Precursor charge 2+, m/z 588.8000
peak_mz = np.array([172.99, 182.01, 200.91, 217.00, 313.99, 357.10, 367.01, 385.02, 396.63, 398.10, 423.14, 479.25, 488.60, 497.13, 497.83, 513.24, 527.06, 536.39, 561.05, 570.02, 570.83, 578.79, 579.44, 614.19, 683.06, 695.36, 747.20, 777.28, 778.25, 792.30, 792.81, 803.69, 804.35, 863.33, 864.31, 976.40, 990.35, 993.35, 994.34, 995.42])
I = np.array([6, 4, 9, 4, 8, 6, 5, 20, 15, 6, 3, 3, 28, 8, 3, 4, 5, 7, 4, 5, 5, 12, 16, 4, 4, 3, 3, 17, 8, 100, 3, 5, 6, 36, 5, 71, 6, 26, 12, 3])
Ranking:
1) TVLAPEEFDR: 75%
2) something unlisted: 25%
Precursor neutral mass: 1175.585 Da
Annotated peaks:
m/z 695.36: y5
m/z 792.30: y6
m/z 396.63: y6 2+
m/z 863.33: y7
m/z 976.40: y8
m/z 488.60: y8 2+
m/z 200.91: b2
m/z 313.99: b3
m/z 385.02: b4
m/z 367.01: b4-H2O
m/z 172.99: a2
m/z 357.10: a4
m/z 579.44: prec-H2O 2+
m/z 864.31: y7 13C

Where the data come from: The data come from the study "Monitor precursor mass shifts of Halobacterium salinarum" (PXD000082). Species listed for the study: Halobacterium salinarum and Homo sapiens. Sample conditions: strain: NRC-1; material: gas vesicle-depleted cell lysate; medium: complex Halobacterium medium with trace metals (CM+). Cleaved with trypsin. The mass spectrometer used was LTQ Orbitrap, with CID as the fragmentation method. Fragment masses are of low resolution, good to about 0.5 m/z.